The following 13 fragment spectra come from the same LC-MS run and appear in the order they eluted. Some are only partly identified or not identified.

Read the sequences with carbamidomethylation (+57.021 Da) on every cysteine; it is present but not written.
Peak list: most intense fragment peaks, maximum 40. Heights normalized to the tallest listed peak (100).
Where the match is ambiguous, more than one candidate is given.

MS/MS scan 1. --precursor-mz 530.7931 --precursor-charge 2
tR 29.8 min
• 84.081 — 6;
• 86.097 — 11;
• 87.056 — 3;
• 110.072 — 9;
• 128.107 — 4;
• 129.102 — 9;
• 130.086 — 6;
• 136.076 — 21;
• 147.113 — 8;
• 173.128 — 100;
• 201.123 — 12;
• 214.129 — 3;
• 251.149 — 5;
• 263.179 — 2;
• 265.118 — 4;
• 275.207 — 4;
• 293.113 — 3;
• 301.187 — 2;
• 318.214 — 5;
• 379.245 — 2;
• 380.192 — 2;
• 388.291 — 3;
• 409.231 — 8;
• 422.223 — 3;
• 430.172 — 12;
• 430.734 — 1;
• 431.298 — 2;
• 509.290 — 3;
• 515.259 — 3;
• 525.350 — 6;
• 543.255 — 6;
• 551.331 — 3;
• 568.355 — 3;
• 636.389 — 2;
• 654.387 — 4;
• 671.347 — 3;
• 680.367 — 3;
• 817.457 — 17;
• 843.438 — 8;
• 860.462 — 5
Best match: no confident match

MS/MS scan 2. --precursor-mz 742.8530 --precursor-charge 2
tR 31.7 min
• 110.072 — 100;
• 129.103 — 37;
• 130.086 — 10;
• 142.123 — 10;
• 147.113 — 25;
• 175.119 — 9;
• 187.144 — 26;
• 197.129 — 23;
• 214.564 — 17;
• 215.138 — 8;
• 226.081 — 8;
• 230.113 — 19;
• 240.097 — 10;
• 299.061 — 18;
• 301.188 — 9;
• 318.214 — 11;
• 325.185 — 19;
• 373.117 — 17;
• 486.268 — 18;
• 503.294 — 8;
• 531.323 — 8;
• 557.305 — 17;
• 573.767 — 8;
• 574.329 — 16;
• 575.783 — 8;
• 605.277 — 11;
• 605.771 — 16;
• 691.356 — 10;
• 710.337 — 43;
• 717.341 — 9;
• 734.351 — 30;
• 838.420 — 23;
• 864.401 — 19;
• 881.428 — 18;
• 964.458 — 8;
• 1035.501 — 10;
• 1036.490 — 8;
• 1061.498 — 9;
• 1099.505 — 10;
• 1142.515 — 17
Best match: LTQNM[+15.9949]FCAGQK[+43.0058]K, highly likely
PTMs: oxidation on M5 and carbamylation on K11
Intensity explained: 49%
Order not fixed by the main ion series: L1-T2, N4-M5, G9-Q10
Peaks accounted for: 129.103 -> y1-H2O, 130.086 -> y1-NH3, 147.113 -> y1, 187.144 -> a2, 197.129 -> b2-H2O, 215.138 -> b2, 230.113 -> int TQ, 301.188 -> y2-NH3, 318.214 -> y2, 325.185 -> b3-H2O, 486.268 -> y4-NH3, 503.294 -> y4, 557.305 -> y5-NH3, 574.329 -> y5, 717.341 -> y6-NH3, 734.351 -> y6, 864.401 -> y7-NH3, 881.428 -> y7, 1142.515 -> y9

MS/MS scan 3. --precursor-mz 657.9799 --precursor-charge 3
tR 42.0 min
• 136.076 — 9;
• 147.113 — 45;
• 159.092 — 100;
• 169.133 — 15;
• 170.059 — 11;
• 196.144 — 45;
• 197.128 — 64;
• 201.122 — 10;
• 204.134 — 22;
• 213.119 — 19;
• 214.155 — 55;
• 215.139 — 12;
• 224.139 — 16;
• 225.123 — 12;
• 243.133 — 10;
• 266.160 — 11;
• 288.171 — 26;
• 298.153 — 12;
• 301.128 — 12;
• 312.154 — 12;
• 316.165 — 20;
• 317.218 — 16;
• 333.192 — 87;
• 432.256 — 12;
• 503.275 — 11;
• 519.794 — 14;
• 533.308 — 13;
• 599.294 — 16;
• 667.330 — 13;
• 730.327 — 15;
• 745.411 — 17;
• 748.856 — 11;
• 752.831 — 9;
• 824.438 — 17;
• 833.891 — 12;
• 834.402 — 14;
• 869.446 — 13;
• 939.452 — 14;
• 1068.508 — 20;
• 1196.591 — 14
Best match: QISM[+15.9949]YHKEDGSFTVWK, more likely than not
Peaks accounted for: 136.076 -> immonium Y, 147.113 -> y1, 159.092 -> immonium W, 201.122 -> int IS, 214.155 -> a2, 224.139 -> b2-H2O, 225.123 -> b2-NH3, 266.160 -> int HK, 301.128 -> int YH, 312.154 -> b3-NH3, 316.165 -> y2-NH3, 333.192 -> y2, 432.256 -> y3, 533.308 -> y4, 667.330 -> y11++, 748.856 -> y12++, 824.438 -> y7, 939.452 -> y8, 1068.508 -> y9, 1196.591 -> y10

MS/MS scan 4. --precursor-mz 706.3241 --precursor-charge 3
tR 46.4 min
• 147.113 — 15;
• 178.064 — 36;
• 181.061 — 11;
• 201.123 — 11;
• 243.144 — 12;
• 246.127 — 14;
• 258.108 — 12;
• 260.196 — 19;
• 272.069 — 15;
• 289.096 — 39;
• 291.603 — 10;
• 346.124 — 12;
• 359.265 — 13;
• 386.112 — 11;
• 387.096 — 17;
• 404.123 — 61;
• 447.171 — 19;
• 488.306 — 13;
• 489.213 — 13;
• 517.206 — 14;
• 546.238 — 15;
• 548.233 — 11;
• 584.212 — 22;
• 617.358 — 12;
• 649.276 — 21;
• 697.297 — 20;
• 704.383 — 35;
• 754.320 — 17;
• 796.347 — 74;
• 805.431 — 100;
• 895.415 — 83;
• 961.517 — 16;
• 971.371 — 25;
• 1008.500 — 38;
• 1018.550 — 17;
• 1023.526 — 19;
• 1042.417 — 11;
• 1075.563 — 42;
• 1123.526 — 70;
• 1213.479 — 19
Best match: STSEAMEDFTGGVTETVDLK, highly likely
PTMs: none
Intensity explained: 23%
Order not fixed by the main ion series: S1-T10, E15-D18
Peaks accounted for: 147.113 -> y1, 258.108 -> b3-H2O, 260.196 -> y2, 704.383 -> y6, 805.431 -> y7, 961.517 -> y9, 1018.550 -> y10, 1213.479 -> b12

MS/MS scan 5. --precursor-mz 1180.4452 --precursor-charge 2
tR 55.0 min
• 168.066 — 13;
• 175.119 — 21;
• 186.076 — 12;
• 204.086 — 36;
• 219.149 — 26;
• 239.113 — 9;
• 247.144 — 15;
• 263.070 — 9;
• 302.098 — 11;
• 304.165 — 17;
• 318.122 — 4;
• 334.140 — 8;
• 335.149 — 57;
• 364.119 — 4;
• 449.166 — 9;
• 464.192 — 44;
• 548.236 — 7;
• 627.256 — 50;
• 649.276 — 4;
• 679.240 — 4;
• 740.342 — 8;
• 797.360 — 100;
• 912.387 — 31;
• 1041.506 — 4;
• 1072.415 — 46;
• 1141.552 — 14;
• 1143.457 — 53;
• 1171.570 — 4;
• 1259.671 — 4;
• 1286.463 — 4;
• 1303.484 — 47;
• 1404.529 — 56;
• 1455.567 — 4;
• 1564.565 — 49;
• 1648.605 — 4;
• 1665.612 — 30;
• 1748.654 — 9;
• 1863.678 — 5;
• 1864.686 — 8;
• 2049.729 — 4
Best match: not identified

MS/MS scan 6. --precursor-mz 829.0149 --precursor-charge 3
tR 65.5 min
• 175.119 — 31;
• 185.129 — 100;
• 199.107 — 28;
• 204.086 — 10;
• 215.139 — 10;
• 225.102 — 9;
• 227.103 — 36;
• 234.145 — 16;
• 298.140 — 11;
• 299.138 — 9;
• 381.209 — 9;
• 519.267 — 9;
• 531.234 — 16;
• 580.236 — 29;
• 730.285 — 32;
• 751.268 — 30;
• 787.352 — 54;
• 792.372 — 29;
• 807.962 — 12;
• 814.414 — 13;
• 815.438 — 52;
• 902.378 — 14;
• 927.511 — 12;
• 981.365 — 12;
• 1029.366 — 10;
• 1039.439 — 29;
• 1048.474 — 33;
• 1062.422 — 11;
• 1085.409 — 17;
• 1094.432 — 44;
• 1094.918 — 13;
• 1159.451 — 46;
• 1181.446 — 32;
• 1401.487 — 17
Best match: ALLPEACGVDMFPCDGAQCHSK, carrying a sodium ion in place of a proton (+21.982 Da) at an undetermined site, about even
Peaks accounted for: 185.129 -> b2, 199.107 -> int PE-CO, 227.103 -> int PE, 234.145 -> y2, 298.140 -> int PEA, 531.234 -> y4, 580.236 -> y10++, 787.352 -> y7, 902.378 -> y8, 981.365 -> y17++, 1048.474 -> b10, 1085.409 -> y19-H2O++, 1094.432 -> y19++, 1159.451 -> y10

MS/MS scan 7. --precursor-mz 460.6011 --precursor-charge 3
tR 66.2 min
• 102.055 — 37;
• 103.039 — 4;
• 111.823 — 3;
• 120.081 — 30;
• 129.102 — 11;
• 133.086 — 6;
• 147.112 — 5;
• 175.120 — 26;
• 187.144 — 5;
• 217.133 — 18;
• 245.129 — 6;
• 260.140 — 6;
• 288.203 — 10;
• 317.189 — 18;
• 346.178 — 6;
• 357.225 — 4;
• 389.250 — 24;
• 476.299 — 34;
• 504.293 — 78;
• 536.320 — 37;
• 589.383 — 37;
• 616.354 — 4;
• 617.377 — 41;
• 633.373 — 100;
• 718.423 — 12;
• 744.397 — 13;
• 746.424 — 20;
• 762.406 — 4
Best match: RVTFIEPFTLR via the M+1 peak, almost certain
PTMs: none
Intensity explained: 92%
Order not fixed by the main ion series: R1-T3
Peaks accounted for: 102.055 -> immonium E, 120.081 -> b2-NH3++, 175.120 -> y1, 217.133 -> int PF-CO, 245.129 -> int PF, 288.203 -> y2, 317.189 -> y5++, 346.178 -> int PFT, 357.225 -> b3, 389.250 -> y3, 476.299 -> a4, 504.293 -> b4, 536.320 -> y4, 589.383 -> a5, 617.377 -> b5, 633.373 -> y5, 718.423 -> a6, 744.397 -> y6-H2O, 746.424 -> b6

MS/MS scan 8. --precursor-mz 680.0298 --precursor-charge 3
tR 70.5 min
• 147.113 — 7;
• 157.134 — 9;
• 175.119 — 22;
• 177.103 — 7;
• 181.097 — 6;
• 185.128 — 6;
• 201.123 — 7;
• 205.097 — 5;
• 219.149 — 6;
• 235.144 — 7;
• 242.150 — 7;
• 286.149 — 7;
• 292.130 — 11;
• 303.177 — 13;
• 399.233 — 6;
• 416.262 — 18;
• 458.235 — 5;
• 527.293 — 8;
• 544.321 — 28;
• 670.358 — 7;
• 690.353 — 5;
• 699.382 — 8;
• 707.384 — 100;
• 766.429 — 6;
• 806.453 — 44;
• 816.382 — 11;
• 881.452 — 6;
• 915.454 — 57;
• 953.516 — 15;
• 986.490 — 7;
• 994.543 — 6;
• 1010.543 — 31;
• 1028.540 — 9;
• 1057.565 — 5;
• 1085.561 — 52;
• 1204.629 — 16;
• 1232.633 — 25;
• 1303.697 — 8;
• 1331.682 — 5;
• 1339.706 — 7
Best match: VSNWIVTDLGFVYQLQR, more likely than not
Peaks accounted for: 175.119 -> y1, 177.103 -> int GF-CO, 201.123 -> int VT, 205.097 -> int GF, 242.150 -> int QL, 286.149 -> y2-NH3, 292.130 -> int YQ, 303.177 -> y2, 399.233 -> y3-NH3, 416.262 -> y3, 527.293 -> y4-NH3, 544.321 -> y4, 670.358 -> y11++, 690.353 -> y5-NH3, 699.382 -> b6, 707.384 -> y5, 806.453 -> y6, 915.454 -> b8, 953.516 -> y7, 1010.543 -> y8, 1028.540 -> b9, 1057.565 -> a10, 1085.561 -> b10, 1204.629 -> a11, 1232.633 -> b11, 1339.706 -> y11

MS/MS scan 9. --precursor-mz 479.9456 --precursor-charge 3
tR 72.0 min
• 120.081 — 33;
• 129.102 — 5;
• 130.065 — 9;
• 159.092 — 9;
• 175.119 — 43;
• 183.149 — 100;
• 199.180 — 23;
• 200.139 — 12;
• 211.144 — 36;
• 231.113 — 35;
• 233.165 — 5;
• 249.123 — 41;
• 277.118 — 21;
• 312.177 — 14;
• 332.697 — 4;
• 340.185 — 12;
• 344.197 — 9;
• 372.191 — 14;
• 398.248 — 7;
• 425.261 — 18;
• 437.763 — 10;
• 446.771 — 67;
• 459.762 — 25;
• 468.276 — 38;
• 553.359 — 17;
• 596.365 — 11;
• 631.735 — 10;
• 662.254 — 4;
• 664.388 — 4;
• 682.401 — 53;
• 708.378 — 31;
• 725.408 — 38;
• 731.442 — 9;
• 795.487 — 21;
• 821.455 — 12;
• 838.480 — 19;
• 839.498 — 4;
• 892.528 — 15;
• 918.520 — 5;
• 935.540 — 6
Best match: EFLIPIEK[+43.0058]LHR, about even
Peaks accounted for: 120.081 -> immonium F, 175.119 -> y1, 183.149 -> int IP-CO, 211.144 -> int IP, 249.123 -> a2, 277.118 -> b2, 312.177 -> y2, 340.185 -> int PIE, 372.191 -> b3-H2O, 425.261 -> y3, 459.762 -> y7-NH3++, 468.276 -> y7++, 596.365 -> y4, 708.378 -> y5-NH3, 725.408 -> y5, 821.455 -> y6-NH3, 838.480 -> y6, 918.520 -> y7-NH3, 935.540 -> y7

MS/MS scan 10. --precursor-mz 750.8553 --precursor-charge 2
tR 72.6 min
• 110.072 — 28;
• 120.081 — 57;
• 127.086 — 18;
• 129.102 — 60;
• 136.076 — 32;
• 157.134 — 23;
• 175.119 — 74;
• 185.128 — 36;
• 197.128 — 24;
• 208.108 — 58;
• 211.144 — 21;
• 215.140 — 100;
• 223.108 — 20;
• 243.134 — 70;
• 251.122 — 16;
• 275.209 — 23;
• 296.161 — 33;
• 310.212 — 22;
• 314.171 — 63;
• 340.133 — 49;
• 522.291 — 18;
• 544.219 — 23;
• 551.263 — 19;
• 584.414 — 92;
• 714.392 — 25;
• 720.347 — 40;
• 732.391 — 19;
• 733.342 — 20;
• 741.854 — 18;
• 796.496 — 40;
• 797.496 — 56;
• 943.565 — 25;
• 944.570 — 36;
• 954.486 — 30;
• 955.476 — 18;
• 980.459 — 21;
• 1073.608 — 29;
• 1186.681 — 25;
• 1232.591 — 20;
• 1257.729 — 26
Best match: no peptide assigned

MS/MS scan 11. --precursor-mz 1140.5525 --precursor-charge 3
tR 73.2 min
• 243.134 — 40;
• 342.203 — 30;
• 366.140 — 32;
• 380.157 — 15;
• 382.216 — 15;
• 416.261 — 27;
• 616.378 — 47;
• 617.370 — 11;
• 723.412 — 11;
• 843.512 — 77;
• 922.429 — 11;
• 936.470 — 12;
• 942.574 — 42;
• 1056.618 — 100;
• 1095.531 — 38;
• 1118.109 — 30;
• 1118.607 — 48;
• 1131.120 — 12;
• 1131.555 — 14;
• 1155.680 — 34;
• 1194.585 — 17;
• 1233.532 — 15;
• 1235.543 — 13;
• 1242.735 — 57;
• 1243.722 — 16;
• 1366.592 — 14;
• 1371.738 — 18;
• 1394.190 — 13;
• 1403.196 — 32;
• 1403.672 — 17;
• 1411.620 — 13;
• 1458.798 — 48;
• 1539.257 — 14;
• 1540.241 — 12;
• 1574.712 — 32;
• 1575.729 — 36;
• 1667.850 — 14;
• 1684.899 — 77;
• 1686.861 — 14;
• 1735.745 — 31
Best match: LIDPQRPCDVCGYCPESESVNVNISLLQR via the M+1 peak, almost certain
PTMs: only the fixed ones
Intensity explained: 59%
Order not fixed by the main ion series: L1-D3, P4-R6, P7-D9, C11-G12, P15-E16, N23-I24, S25-L26, L27-R29
Peaks accounted for: 342.203 -> b3, 416.261 -> y3, 616.378 -> y5, 723.412 -> b6, 843.512 -> y7, 942.574 -> y8, 1056.618 -> y9, 1095.531 -> b9, 1155.680 -> y10, 1194.585 -> b10, 1242.735 -> y11, 1371.738 -> y12, 1411.620 -> b12, 1458.798 -> y13, 1574.712 -> b13, 1667.850 -> y15-NH3, 1684.899 -> y15

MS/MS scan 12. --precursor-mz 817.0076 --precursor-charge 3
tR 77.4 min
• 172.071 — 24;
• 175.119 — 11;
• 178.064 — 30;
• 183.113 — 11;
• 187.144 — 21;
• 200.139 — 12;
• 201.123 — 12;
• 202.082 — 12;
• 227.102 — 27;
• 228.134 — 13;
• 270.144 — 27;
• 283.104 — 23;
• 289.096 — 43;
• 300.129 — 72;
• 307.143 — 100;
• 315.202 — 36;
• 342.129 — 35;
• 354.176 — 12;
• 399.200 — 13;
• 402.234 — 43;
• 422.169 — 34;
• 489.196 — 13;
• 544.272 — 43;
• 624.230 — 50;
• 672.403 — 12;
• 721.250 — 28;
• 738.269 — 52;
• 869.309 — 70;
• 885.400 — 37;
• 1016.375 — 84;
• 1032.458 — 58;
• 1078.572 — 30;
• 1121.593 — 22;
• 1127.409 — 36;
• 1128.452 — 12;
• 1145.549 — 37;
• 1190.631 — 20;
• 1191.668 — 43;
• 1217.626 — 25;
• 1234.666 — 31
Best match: VKNSN[+0.9840]PEDFLCQFMNSDDCK, about even or VKN[+0.9840]SNPEDFLCQFMNSDDCK, about even
The peaks do not settle the modification site.
Peaks accounted for (best match): 202.082 -> int NS, 227.102 -> int PE, 289.096 -> int CQ, 307.143 -> y2, 342.129 -> int N[+0.9840]PE, 422.169 -> y3, 489.196 -> int PEDF, 544.272 -> b5, 624.230 -> y5, 721.250 -> y6-NH3, 738.269 -> y6, 869.309 -> y7, 885.400 -> b8, 1016.375 -> y8, 1032.458 -> b9, 1127.409 -> y9-NH3, 1145.549 -> b10

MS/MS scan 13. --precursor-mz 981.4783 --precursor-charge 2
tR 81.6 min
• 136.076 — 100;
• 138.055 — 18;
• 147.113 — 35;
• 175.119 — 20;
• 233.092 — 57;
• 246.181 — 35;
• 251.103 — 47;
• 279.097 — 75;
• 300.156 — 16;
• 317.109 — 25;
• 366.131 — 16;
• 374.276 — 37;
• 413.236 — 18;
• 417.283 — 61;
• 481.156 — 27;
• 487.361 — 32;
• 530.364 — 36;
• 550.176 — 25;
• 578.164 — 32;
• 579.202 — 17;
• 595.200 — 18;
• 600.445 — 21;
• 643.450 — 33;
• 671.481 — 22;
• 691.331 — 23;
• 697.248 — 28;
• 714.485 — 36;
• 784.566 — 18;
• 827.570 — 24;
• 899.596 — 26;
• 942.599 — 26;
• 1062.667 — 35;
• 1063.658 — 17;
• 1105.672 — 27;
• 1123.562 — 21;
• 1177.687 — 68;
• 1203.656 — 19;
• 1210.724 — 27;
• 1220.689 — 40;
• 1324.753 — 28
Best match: YDSDNFDYDLALLK[+43.0058]VK, highly likely
PTMs: carbamylation on K14
Intensity explained: 54%
Order not fixed by the main ion series: Y1-D2, D7-Y8
Peaks accounted for: 136.076 -> immonium Y, 147.113 -> y1, 246.181 -> y2, 251.103 -> a2, 279.097 -> b2, 300.156 -> int DLA, 317.109 -> int SDN, 366.131 -> b3, 413.236 -> int DLAL, 417.283 -> y3, 481.156 -> b4, 530.364 -> y4, 595.200 -> b5, 643.450 -> y5, 714.485 -> y6, 827.570 -> y7, 942.599 -> y8, 1203.656 -> y10-NH3, 1220.689 -> y10

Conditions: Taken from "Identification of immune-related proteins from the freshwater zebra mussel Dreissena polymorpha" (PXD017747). This sample is of Dreissena polymorpha origin. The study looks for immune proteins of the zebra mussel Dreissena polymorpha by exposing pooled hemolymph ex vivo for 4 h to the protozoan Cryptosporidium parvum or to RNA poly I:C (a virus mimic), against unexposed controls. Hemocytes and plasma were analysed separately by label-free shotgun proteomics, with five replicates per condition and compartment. Cleavage enzyme: trypsin. Measurements were performed with Q Exactive HF as the instrument.